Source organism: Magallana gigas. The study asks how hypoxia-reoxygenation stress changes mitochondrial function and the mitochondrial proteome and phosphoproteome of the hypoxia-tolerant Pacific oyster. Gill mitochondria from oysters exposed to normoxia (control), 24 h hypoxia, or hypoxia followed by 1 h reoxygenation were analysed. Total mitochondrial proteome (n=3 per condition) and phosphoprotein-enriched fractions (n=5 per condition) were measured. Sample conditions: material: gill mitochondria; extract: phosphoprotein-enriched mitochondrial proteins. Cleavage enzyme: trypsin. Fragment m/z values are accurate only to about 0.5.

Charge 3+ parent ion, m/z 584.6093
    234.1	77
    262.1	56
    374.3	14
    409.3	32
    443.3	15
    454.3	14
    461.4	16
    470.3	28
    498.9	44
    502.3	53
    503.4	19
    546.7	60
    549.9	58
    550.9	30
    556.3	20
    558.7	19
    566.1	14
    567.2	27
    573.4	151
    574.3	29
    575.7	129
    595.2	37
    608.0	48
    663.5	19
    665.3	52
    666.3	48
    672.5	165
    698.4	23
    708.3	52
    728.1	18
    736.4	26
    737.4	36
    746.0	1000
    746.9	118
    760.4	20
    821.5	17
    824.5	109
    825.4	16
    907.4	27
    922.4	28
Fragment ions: a2 at 234.1 | b2 at 262.1 | y8(2+) at 502.3 | y4-H2O at 556.3 | y10(2+) at 608.0 | y11(2+) at 672.5 | y12(2+) at 746.0
Putative peptide: NFFENPTTVQFDHR - 90%
Molecular formula: C79H110N22O24 | Matched intensity: 51% | Bond coverage: 4 of 13 | Stretches of unproven order: N1-F2, N5-P6, T7-R14